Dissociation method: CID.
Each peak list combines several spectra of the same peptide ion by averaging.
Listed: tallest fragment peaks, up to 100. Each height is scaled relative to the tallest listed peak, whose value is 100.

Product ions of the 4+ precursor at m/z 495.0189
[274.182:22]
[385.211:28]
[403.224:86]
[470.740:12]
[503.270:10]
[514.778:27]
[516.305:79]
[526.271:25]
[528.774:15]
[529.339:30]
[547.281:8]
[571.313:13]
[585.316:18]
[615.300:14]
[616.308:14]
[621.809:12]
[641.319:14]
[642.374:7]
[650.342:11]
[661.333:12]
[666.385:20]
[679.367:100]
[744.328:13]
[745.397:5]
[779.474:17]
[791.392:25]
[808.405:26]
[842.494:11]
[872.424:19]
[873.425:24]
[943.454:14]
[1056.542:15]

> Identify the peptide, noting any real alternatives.
IKEEDKEIALEYLEVR
Estimated confidence: near certain, 99%
Also possible: -

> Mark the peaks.
y2 274.182
y3 403.224
y4 516.305
y5 679.367
y6 808.405
b7 872.424
b9 1056.542
b9++ 528.774
b10++ 585.316
y3-H2O 385.211
b11-NH3++ 641.319

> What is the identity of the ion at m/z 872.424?
m/z 872.424 is labelled b7, which refers to the first 7 residues (IKEEDKE), charge 1+.